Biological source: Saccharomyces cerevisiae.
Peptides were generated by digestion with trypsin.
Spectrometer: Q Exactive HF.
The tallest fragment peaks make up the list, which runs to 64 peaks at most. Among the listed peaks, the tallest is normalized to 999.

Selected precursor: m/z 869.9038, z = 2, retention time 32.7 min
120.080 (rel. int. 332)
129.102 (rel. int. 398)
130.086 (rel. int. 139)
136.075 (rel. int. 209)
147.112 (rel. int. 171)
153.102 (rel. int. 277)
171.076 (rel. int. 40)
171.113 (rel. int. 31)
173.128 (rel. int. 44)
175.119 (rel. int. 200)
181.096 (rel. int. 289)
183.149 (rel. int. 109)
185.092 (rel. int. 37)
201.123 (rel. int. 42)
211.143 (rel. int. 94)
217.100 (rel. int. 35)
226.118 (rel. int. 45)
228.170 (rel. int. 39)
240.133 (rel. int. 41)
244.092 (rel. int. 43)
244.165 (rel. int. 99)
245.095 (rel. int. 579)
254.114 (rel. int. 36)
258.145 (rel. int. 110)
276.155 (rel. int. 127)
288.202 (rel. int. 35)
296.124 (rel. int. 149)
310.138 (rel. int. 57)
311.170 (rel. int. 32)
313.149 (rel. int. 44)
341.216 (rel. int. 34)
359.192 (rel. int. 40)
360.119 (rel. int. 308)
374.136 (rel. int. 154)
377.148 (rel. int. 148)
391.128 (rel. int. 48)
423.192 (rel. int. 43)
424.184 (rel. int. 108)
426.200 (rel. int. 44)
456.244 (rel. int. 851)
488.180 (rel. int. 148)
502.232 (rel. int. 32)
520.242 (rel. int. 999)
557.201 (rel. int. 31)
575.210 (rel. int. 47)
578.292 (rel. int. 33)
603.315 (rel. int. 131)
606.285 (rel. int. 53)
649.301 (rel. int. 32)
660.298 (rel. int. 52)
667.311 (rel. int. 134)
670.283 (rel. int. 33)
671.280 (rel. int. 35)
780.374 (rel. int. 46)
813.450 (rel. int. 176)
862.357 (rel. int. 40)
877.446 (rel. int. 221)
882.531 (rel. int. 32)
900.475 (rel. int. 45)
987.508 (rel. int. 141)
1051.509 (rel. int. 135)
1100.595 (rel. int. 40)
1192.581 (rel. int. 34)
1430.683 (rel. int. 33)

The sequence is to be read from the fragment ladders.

The precursor, m/z 869.9038 with charge state 2+, has neutral mass 1737.793 Da.

y ladder as read from the C-terminus, with water plus a proton (19.018) as the base:
y1 147.112: +128.094 = K
y2 276.155: +129.043 = E
y3 423.192: +147.037 = M(+15.99)
y4 520.242: +97.050 = P
y5 667.311: +147.069 = F
y7 877.446: +210.135 = possibly L/I + P
y9 1051.509: +174.063 = possibly A + C, or S + S
Gap between the last y ion and the whole peptide (MH+): 687.29 = an unread stretch

b ions in order from the N-terminus, measured from a proton (1.007):
b2 245.095: +244.088 = possibly D + E, or M(+15.99) + P
b3 360.119: +115.024 = D
b4 488.180: +128.061 = Q
b5 575.210: +87.030 = S
b? 862.357: +287.147 = possibly M + R

b 575.210 plus y 1051.509 differs from the neutral mass plus two protons by 113.09 = L/I

The steps fix <gap 244.088>DQSL<gap 174.063><gap 210.135>FPM(ox)EK, where a mass stands for residues that they leave open. L is written for L/I.

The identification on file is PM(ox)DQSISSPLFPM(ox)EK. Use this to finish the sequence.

244.088: PM(ox), 244.088 by calculation
174.063: SS, 174.064 by calculation
210.135: PL, 210.137 by calculation
Peptide mass: 1737.795 Da (calculated).

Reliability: 99%
Interpreted peaks:
- 120.08: F immonium
- 129.10: y1-H2O
- 130.09: y1-NH3
- 147.11: y1
- 173.13: int SI-CO
- 181.10: b2-CH4SO
- 183.15: int PL-CO
- 185.09: int SP
- 201.12: int SI
- 211.14: int PL
- 217.10: a2
- 244.09: int DQ
- 245.10: b2
- 258.15: y2-H2O
- 276.16: y2
- 296.12: b3-CH4SO
- 359.19: y3-CH4SO
- 360.12: b3
- 374.14: int PM(ox)E
- 391.13: int M(ox)DQ
- 423.19: y3
- 424.18: b4-CH4SO
- 456.24: y4-CH4SO
- 488.18: b4
- 502.23: y4-H2O
- 520.24: y4
- 557.20: b5-H2O
- 575.21: b5
- 603.32: y5-CH4SO
- 649.30: y5-H2O
- 667.31: y5
- 670.28: b6-H2O
- 813.45: y7-CH4SO
- 862.36: b8
- 877.45: y7
- 900.48: y8-CH4SO
- 987.51: y9-CH4SO
- 1051.51: y9
- 1100.60: y10-CH4SO